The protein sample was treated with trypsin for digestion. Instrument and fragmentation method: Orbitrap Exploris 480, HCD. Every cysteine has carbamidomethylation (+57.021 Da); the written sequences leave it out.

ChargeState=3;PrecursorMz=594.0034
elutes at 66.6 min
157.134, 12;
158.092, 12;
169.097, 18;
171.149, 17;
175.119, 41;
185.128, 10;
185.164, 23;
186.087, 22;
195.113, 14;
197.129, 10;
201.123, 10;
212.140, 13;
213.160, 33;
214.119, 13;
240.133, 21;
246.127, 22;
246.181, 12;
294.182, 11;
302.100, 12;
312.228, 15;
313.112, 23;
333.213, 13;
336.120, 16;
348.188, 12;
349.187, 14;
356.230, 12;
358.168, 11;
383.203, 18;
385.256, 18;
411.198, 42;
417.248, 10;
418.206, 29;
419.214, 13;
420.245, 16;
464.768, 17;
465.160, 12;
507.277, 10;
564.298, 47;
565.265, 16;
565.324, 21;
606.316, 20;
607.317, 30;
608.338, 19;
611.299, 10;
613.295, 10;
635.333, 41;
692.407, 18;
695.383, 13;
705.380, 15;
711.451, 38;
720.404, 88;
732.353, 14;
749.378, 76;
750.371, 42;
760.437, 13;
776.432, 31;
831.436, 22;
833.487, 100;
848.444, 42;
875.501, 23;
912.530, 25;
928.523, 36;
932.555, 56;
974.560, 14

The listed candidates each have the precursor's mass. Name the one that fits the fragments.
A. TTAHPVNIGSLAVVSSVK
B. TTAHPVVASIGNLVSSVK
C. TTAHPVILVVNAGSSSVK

Answer: C (TTAHPVILVVNAGSSSVK).

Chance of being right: 0.99
Peak annotations: 833.49: b8, 720.40: b7, 749.38: y8, 932.56: b9, 564.30: y6, 411.20: b4, 848.44: y9, 635.33: y7, 213.16: internal VI, 607.32: b6, 185.16: internal VI-CO, 186.09: internal NA, 692.41: a7, 383.20: a4, 420.25: y4, 312.23: internal LVV, 732.35: y8-NH3, 333.21: y3, 214.12: internal VN, 246.18: y2, 158.09: internal NA-CO, 197.13: internal PV, 417.25: b8(2+), 507.28: y5